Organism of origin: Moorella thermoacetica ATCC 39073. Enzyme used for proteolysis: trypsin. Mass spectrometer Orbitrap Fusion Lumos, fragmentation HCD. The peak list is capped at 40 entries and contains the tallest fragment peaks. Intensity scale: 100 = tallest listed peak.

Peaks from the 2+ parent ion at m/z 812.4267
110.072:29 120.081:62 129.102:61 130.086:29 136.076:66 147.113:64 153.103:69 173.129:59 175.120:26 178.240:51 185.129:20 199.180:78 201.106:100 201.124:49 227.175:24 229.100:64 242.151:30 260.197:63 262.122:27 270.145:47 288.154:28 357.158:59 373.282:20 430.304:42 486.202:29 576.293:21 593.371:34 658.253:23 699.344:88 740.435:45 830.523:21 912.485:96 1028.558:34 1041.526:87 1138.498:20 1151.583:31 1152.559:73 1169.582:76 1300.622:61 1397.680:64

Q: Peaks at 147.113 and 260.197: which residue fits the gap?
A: The match is leucine or isoleucine (L/I): gap 113.084, residue mass 113.084.

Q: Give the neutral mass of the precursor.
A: Neutral mass = 2 × (m/z − 1.00728) = 1622.839 Da.

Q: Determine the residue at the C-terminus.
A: K (lysine).

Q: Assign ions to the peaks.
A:
  147.113 y(1)
  260.197 y(2)
  373.282 y(3)
  430.304 y(4)
  593.371 y(5)
  740.435 y(6)
  912.485 y(8)
  1041.526 y(9)
  1169.582 y(10)
  1300.622 y(11)
  1397.680 y(12)
  699.344 y(12) 2+
  227.175 b(2)
  129.102 y(1)-H2O
  130.086 y(1)-NH3
  1151.583 y(10)-H2O
  1152.559 y(10)-NH3
  576.293 y(10)-H2O 2+
  199.180 a(2)
  201.106 internal PM-CO
  229.100 internal PM
  357.158 internal PMQ
  486.202 internal PMQQ[Deamidated]
  658.253 internal PMQQ[Deamidated]GD
  120.081 imm F
  136.076 imm Y

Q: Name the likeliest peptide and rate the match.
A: LLPMQQ[Deamidated]GDFYGILK
Reliability: 0.99
Other possibilities: none

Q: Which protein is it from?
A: Pyruvate, phosphate dikinase (Moth_0607, Q2RKV2), residues 593 to 606; the same sequence is also encoded elsewhere (other genes: 1).

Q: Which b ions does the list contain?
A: b2.

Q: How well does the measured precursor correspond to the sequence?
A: theoretical_mz=812.4262; error=+0.6 ppm.

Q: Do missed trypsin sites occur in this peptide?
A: Zero missed sites.